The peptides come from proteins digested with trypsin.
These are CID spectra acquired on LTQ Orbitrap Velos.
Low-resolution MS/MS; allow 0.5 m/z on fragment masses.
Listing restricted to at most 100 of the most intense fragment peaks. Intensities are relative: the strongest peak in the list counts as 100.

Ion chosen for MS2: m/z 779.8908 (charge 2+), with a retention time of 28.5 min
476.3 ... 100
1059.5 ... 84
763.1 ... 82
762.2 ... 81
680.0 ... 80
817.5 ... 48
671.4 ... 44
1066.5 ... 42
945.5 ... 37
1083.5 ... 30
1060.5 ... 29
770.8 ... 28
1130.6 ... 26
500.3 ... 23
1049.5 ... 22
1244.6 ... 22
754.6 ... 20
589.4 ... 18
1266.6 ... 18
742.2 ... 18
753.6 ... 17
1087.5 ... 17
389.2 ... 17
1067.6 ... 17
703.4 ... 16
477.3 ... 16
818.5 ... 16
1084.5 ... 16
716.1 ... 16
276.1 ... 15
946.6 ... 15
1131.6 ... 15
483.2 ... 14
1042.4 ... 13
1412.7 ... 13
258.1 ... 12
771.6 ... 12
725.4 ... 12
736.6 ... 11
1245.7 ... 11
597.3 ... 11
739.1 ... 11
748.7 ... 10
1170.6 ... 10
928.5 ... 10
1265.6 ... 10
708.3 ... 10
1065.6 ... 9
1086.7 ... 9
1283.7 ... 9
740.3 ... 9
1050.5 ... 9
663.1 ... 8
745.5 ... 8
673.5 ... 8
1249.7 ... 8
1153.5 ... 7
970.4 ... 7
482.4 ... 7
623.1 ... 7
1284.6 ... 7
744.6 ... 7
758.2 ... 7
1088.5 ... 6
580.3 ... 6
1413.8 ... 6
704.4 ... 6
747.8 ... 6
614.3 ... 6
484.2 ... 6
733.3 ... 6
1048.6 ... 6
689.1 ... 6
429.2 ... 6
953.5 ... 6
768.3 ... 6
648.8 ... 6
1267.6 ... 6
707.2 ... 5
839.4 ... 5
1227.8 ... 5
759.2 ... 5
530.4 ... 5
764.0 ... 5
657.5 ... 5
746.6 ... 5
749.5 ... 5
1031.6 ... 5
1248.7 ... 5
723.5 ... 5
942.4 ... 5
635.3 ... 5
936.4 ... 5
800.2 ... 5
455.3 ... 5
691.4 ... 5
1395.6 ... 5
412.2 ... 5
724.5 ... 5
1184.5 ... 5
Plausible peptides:
#1 SLNNANQNNISIEK (prob. 99%)
Formula: C63H107N21O25
Calculated monoisotopic mass: 1557.7747 Da
Precursor error: -4.9 ppm
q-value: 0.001
Neutral mass: 1557.767 Da
Ions assigned:
- y2-H2O, 258.1
- y2, 276.1
- y3, 389.2
- b4-NH3, 412.2
- b4, 429.2
- y4, 476.3
- y4 isotope, 477.3
- b5-H2O, 482.4
- b5-NH3, 483.2
- b5-NH3 isotope, 484.2
- b5, 500.3
- y9^2+, 530.4
- y5, 589.4
- b6-NH3, 597.3
- b6, 614.3
- y12^2+, 680.0
- y6, 703.4
- y6 isotope, 704.4
- b7-NH3, 725.4
- y13^2+, 736.6
- b7, 742.2
- p-H2O^2+, 770.8
- y7, 817.5
- y7 isotope, 818.5
- b8-NH3, 839.4
- y8-NH3, 928.5
- a9, 942.4
- y8, 945.5
- y8 isotope, 946.6
- b9-NH3, 953.5
- b9, 970.4
- y9, 1059.5
- y9 isotope, 1060.5
- b10-H2O, 1065.6
- b10-NH3, 1066.5
- b10-NH3 isotope, 1067.6
- b10, 1083.5
- b10 isotope, 1084.5
- y10, 1130.6
- y10 isotope, 1131.6
- b11-NH3, 1153.5
- b11, 1170.6
- y11, 1244.6
- y11 isotope, 1245.7
- b12-H2O, 1265.6
- b12-NH3, 1266.6
- b12-NH3 isotope, 1267.6
- b12, 1283.7
- b12 isotope, 1284.6
- b13-NH3, 1395.6
- b13, 1412.7
- b13 isotope, 1413.8